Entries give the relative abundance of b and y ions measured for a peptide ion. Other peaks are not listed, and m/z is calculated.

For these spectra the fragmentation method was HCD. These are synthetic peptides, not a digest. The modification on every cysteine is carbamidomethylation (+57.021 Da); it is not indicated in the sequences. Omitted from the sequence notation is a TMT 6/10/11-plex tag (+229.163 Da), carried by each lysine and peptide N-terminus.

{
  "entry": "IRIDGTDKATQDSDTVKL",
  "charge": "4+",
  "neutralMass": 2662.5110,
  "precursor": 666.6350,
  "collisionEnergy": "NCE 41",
  "mzs": [132.102, 250.181, 306.723, 343.254, 364.237, 392.748, 443.271, 453.278, 476.957, 489.360, 499.355, 500.785, 510.640, 553.326, 588.428, 591.668, 620.679, 627.351, 659.021, 679.414, 689.476, 692.704, 714.932, 727.466, 804.503, 829.486, 832.485, 886.999, 891.535, 930.515, 969.033, 988.028, 1000.562, 1006.562, 1235.668],
  "intensities": [6, 17, 2, 10, 90, 4, 2, 6, 6, 100, 7, 45, 6, 9, 31, 49, 6, 4, 32, 8, 29, 3, 5, 20, 10, 3, 4, 9, 17, 4, 3, 15, 16, 6, 2],
  "ion": ["y1", "b2(2+)", "b3(2+)", "b1", "b4(2+)", "b5(2+)", "b6(2+)", "b8(3+)", "b9(3+)", "y2", "b2", "b7(2+)", "b10(3+)", "b11(3+)", "y3", "b12(3+)", "b13(3+)", "y13(3+)", "b14(3+)", "b8(2+)", "y4", "b15(3+)", "b9(2+)", "b4", "y5", "b11(2+)", "y11(2+)", "b12(2+)", "y6", "b13(2+)", "y14(2+)", "b14(2+)", "b7", "y7", "y9"]
}

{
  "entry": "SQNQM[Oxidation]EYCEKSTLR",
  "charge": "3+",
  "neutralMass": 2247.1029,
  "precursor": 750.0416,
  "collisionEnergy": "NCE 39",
  "mzs": [175.119, 288.203, 317.202, 389.251, 417.274, 445.261, 476.283, 481.795, 559.304, 561.811, 643.342, 687.362, 707.864, 833.541, 834.398, 886.921, 930.437, 962.583, 963.440, 1037.503, 1122.614, 1285.677, 1414.720],
  "intensities": [100, 15, 39, 10, 44, 34, 14, 9, 33, 8, 36, 33, 13, 5, 2, 1, 1, 3, 4, 3, 6, 5, 2],
  "ion": ["y1", "y2", "b1", "y3", "y5(2+)", "b2", "y4", "y6(2+)", "b3", "y7(2+)", "y8(2+)", "b4", "y9(2+)", "y5", "b5", "b10(2+)", "b11(2+)", "y6", "b6", "b13(2+)", "y7", "y8", "y9"]
}

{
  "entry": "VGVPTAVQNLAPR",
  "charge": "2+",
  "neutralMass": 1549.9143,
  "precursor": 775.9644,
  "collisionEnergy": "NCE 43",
  "mzs": [175.119, 272.172, 329.239, 343.209, 386.260, 399.235, 456.293, 485.328, 570.336, 582.381, 583.338, 683.429, 698.394, 754.466, 797.463, 853.534, 868.500, 969.548, 981.593, 1066.600, 1095.636, 1165.669, 1222.690],
  "intensities": [23, 24, 48, 9, 100, 1, 7, 63, 4, 1, 2, 20, 4, 29, 2, 8, 5, 3, 2, 17, 2, 1, 6],
  "ion": ["y1", "y2", "b1", "y3", "b2", "y7(2+)", "y4", "b3", "y5", "b4", "y11(2+)", "b5", "y6", "b6", "y7", "b7", "y8", "y9", "b8", "y10", "b9", "y11", "y12"]
}

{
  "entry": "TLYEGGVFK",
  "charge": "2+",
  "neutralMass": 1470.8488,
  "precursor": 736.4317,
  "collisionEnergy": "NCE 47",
  "mzs": [331.218, 376.276, 444.302, 523.344, 607.365, 622.413, 679.434, 793.429, 850.451, 865.498, 949.519, 1028.561],
  "intensities": [100, 31, 44, 19, 15, 3, 3, 8, 12, 3, 2, 2],
  "ion": ["b1", "y1", "b2", "y2", "b3", "y3", "y4", "b5", "b6", "y6", "b7", "y7"]
}